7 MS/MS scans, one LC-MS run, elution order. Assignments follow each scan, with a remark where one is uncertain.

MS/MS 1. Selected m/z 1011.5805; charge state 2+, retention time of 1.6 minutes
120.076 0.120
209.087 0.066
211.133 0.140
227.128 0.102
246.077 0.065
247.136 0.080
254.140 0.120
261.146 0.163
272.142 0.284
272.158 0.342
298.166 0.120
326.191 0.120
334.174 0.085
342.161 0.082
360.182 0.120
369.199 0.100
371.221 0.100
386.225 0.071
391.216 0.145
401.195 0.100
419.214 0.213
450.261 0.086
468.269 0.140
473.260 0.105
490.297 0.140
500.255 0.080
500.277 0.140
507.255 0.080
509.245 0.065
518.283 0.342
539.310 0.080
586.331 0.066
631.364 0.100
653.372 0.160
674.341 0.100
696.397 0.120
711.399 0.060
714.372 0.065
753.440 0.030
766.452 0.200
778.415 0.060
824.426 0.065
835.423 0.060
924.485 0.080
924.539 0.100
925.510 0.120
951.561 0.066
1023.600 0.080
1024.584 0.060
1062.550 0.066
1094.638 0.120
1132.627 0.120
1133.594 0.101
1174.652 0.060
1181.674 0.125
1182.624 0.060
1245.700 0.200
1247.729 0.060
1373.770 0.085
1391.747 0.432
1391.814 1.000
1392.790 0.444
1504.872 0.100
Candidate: SALFVLPLSAVSALNAHALK
Reliability: near certain
Other candidates: none
Elemental formula: C94H156N24O25
Bond coverage: 11 of 19
Precursor neutral mass: 2021.146 Da
Identified fragments: {"539.310": "y5", "653.372": "y6 +N", "766.452": "y7 +L", "924.539": "y9 +SA", "1023.600": "y10 +V", "1094.638": "y11 +A", "1181.674": "y12 +S", "1391.814": "y14 +PL", "696.397": "y14²⁺", "1504.872": "y15 +L", "272.158": "b3 +SAL", "419.214": "b4 +F", "518.283": "b5 +V", "631.364": "b6 +L", "1373.770": "y14-H2O", "254.140": "b3-H2O", "500.277": "b5-H2O", "490.297": "a5", "371.221": "LSAV internal"}

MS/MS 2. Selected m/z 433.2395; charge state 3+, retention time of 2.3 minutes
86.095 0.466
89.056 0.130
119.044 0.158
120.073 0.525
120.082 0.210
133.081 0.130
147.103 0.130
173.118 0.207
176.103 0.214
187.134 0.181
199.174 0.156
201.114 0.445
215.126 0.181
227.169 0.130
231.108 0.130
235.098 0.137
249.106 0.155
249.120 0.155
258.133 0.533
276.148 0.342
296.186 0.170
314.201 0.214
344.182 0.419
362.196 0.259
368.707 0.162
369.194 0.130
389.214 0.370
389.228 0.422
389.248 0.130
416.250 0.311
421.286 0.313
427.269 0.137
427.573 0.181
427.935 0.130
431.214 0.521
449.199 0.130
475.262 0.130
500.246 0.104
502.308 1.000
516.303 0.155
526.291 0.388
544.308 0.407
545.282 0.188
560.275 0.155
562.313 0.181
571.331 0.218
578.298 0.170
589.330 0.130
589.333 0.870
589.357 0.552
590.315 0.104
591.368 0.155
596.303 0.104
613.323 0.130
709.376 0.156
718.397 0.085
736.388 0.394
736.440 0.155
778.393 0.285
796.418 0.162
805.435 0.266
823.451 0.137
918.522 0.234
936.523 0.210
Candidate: FTILSFSLLEK
Reliability: near certain
Other candidates: none
Elemental formula: C63H100N12O17
Bond coverage: 8 of 10
Precursor neutral mass: 1296.697 Da
Identified fragments: {"276.148": "y2 +EK", "389.248": "y3 +L", "502.308": "y4 +L", "589.357": "y5 +S", "736.440": "y6 +F", "368.707": "y6²⁺", "823.451": "y7 +S", "936.523": "y8 +L", "249.120": "b2 +FT", "362.196": "b3 +I", "562.313": "b5 +LS", "709.376": "b6 +F", "796.418": "b7 +S", "258.133": "y2-H2O", "571.331": "y5-H2O", "718.397": "y6-H2O", "805.435": "y7-H2O", "918.522": "y8-H2O", "516.303": "y9-H2O²⁺", "231.108": "b2-H2O", "344.182": "b3-H2O", "544.308": "b5-H2O", "778.393": "b7-H2O", "427.573": "precursor-NH3³⁺", "314.201": "ILS internal", "86.095": "imm. L/I", "120.082": "imm. F"}

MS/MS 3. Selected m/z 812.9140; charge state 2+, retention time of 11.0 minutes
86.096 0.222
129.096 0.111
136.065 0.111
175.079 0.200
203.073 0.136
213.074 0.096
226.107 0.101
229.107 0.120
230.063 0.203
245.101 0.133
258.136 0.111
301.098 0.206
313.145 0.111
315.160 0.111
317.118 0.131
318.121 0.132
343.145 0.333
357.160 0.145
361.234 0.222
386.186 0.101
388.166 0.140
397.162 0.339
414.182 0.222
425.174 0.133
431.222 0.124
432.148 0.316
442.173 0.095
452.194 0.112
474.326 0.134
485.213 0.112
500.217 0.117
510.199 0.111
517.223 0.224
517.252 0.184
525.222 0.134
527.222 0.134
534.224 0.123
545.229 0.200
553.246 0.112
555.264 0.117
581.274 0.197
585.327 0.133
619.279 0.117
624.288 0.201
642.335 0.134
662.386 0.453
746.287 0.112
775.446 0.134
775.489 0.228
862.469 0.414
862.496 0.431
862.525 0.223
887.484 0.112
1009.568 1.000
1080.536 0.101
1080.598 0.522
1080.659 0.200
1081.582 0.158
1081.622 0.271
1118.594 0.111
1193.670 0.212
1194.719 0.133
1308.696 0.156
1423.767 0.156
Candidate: MANDLALSFGMLTLK
Reliability: near certain
Other candidates: none
Elemental formula: C72H121N17O21S2
Bond coverage: 7 of 14
Precursor neutral mass: 1623.813 Da
Identified fragments: {"361.234": "y3 +TLK", "474.326": "y4 +L", "662.386": "y6 +GM", "1009.568": "y9 +LSF", "1080.598": "y10 +A", "1193.670": "y11 +L", "1308.696": "y12 +D", "317.118": "b3 +MAN", "432.148": "b4 +D", "545.229": "b5 +L", "527.222": "b5-H2O", "86.096": "imm. L/I"}

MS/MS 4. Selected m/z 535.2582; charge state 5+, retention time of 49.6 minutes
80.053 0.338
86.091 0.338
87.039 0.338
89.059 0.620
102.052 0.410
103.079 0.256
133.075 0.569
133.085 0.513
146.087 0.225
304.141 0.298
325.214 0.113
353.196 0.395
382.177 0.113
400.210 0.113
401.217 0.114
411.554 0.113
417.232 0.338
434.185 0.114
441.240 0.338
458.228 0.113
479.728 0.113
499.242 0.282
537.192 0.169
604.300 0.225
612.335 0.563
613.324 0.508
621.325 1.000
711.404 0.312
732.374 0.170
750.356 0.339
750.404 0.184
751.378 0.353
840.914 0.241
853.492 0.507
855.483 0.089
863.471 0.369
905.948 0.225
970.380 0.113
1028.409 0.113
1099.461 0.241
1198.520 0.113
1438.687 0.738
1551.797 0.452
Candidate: IRDNIVAAHFGEDLEEIEGFLER
Reliability: very likely
Other candidates: none
Elemental formula: C118H182N32O39
Bond coverage: 11 of 22
Precursor neutral mass: 2671.255 Da
Identified fragments: {"417.232": "y3 +LER", "621.325": "y5 +GF", "750.356": "y6 +E", "863.471": "y7 +I", "499.242": "b4", "612.335": "b5 +I", "711.404": "b6 +V", "853.492": "b8 +AA", "1438.687": "b13", "1551.797": "b14 +L", "840.914": "b15²⁺ +E", "400.210": "y3-NH3", "604.300": "y5-NH3", "732.374": "y6-H2O", "102.052": "imm. E"}

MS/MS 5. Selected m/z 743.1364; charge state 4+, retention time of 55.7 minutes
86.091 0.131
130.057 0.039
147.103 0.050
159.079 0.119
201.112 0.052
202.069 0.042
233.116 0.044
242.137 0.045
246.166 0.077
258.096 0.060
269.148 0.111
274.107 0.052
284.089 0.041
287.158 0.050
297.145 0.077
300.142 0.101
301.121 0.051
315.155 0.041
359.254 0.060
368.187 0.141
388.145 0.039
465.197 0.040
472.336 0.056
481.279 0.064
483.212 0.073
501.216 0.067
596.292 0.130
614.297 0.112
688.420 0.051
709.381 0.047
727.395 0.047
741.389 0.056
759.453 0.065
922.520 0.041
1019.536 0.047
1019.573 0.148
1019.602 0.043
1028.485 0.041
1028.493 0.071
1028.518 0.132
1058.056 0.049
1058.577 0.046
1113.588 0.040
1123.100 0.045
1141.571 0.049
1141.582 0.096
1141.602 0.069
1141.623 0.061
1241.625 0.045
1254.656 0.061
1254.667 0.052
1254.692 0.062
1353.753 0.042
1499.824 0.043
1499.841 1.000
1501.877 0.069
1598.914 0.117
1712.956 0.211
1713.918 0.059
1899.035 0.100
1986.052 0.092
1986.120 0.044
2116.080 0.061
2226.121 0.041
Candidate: GGSITDIIQEGWNVPNRIPYASELLVK
Reliability: very likely
Other candidates: none
Elemental formula: C134H213N35O41
Bond coverage: 10 of 26
Precursor neutral mass: 2968.516 Da
Identified fragments: {"359.254": "y3 +LVK", "472.336": "y4 +L", "688.420": "y6 +SE", "759.453": "y7 +A", "922.520": "y8 +Y", "1019.573": "y9 +P", "1499.841": "y13", "1598.914": "y14 +V", "1712.956": "y15 +N", "1899.035": "y16 +W", "1141.582": "b21²⁺", "481.279": "PNRI internal", "741.389": "PNRIPY internal"}

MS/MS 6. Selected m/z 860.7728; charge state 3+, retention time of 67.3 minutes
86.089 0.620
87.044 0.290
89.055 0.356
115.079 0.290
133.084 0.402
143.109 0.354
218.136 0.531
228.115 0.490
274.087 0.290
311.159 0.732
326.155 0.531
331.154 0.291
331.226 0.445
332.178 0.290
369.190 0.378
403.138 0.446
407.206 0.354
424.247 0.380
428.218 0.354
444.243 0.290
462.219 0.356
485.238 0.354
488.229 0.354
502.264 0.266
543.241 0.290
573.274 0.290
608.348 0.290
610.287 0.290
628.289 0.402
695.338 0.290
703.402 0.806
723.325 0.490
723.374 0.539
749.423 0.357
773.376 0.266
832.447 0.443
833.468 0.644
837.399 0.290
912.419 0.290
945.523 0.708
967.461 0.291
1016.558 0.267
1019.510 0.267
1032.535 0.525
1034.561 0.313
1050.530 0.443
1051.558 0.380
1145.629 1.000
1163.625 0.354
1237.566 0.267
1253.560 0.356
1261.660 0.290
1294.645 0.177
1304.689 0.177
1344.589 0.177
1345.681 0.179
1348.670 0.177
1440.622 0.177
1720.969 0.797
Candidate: NPVLPINAETLSADEALEC(+57.02)VLLAK
Reliability: very likely
Other candidates: none
Elemental formula: C113H190N28O38S
Bond coverage: 7 of 23
Precursor neutral mass: 2579.297 Da
Identified fragments: {"331.226": "y3 +LAK", "703.402": "y6 +C(+57.02)VL", "832.447": "y7 +E", "945.523": "y8 +L", "1016.558": "y9 +A", "311.159": "b3 +NPV", "424.247": "b4 +L", "403.138": "SADE internal"}

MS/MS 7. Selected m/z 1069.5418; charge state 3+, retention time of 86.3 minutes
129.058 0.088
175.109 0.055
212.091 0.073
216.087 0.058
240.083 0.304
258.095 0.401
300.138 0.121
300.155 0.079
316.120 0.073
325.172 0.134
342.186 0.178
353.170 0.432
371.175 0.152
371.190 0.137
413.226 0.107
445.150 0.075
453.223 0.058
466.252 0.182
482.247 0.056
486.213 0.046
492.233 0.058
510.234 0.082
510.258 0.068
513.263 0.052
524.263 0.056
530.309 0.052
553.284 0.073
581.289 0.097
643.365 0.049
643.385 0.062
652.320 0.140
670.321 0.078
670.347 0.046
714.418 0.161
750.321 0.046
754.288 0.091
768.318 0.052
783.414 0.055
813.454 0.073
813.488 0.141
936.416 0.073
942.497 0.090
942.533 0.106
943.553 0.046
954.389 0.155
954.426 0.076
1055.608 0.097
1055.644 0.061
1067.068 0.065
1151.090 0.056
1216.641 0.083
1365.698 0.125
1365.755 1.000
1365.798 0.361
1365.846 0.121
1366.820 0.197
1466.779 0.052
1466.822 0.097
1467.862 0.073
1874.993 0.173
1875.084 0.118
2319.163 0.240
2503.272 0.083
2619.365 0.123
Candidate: unassigned
Precursor neutral mass: 3205.604 Da

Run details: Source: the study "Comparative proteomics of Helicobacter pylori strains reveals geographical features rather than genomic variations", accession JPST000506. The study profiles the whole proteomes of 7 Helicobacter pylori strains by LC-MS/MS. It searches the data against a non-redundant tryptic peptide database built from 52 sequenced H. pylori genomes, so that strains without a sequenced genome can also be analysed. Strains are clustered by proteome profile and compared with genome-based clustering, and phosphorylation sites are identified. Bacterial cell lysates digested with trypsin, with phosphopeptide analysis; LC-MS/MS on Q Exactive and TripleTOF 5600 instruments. Sample conditions: organism: Helicobacter pylori. Proteins were subjected to digestion with trypsin.